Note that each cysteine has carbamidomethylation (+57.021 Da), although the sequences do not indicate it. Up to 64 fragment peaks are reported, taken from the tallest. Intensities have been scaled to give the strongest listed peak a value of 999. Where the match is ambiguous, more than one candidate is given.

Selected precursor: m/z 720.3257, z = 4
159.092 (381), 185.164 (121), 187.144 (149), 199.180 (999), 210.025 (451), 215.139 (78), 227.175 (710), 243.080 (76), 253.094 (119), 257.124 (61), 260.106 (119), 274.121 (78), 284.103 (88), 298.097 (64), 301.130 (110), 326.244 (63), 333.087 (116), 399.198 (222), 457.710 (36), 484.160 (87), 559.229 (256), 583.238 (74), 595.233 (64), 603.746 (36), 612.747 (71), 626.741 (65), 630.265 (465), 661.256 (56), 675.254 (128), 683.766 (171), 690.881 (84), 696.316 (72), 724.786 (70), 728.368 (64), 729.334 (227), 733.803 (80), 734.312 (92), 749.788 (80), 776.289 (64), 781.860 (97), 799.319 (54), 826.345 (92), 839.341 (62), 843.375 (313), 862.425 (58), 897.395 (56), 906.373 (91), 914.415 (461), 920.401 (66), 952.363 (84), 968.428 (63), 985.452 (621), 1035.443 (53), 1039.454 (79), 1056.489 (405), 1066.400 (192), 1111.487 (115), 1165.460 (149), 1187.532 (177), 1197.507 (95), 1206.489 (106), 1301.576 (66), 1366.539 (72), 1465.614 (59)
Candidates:
1. LLVCGDGGGREYNWNMAAANVACHDK: 0.99
Modifications: only the fixed ones
Elemental formula: C120H184N38O39S3
Calculated monoisotopic mass: 2877.2745 Da
Precursor mass error: -0.3 ppm
Matched intensity: 65%
Bond coverage: 13 of 25
Measured neutral mass: 2877.274 Da
Ions assigned: imm(W) (159.09) | a2 (199.18) | b2 (227.18) | internal-HD (253.09) | internal-AAN (257.12) | internal-VC (260.11) | internal-MAA (274.12) | internal-CH (298.10) | internal-NW (301.13) | b3 (326.24) | internal-CGD (333.09) | y3 (399.20) | y8²⁺ (457.71) | internal-ACHD (484.16) | y4 (559.23) | y5 (630.27) | b13²⁺ (696.32) | y6 (729.33) | y7-NH3 (826.35) | y7 (843.38) | y8-NH3 (897.40) | y8 (914.42) | y9-NH3 (968.43) | y9 (985.45) | y10-NH3 (1039.45) | y10 (1056.49) | y11 (1187.53) | y12 (1301.58)

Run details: Sample: Salmo salar. Experimental condition: material: blood plasma. The digest was prepared with trypsin. The spectra were recorded on Q Exactive.